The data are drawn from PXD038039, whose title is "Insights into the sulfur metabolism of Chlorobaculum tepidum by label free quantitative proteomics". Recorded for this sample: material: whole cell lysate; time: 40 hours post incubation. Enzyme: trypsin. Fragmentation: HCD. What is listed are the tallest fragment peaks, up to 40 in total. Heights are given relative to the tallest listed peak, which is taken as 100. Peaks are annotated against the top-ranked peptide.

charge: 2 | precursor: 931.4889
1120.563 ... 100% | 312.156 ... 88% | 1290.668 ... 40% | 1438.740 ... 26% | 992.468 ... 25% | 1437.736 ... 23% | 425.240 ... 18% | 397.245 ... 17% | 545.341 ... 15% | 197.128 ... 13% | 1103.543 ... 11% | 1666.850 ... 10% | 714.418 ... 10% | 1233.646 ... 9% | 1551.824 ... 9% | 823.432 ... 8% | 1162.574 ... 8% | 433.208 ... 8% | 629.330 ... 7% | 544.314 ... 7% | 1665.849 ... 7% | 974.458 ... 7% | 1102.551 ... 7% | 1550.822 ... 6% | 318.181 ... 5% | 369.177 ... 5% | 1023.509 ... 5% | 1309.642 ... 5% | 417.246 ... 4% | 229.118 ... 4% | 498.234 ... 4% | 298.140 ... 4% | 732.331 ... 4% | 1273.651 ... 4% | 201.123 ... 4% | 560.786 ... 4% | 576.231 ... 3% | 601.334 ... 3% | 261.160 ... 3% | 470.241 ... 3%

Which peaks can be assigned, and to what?
197.128 -> b2, 201.123 -> internal DL-CO, 229.118 -> internal DL, 261.160 -> internal LF, 298.140 -> internal PAE, 312.156 -> b3, 318.181 -> internal LFG, 397.245 -> a4, 425.240 -> b4, 433.208 -> internal DLFG, 545.341 -> y4, 560.786 -> y9²⁺, 576.231 -> internal PAEYD, 601.334 -> a6, 629.330 -> b6, 732.331 -> internal PAEYDR, 823.432 -> y6, 1023.509 -> y8, 1102.551 -> y9-H2O, 1103.543 -> y9-NH3, 1120.563 -> y9, 1233.646 -> y10, 1273.651 -> y11-NH3, 1290.668 -> y11, 1437.736 -> y12, 1438.740 -> y12 isotope, 1550.822 -> y13, 1551.824 -> y13 isotope, 1665.849 -> y14, 1666.850 -> y14 isotope

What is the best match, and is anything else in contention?
PVDLFGLPAEYDRLEK, 0.99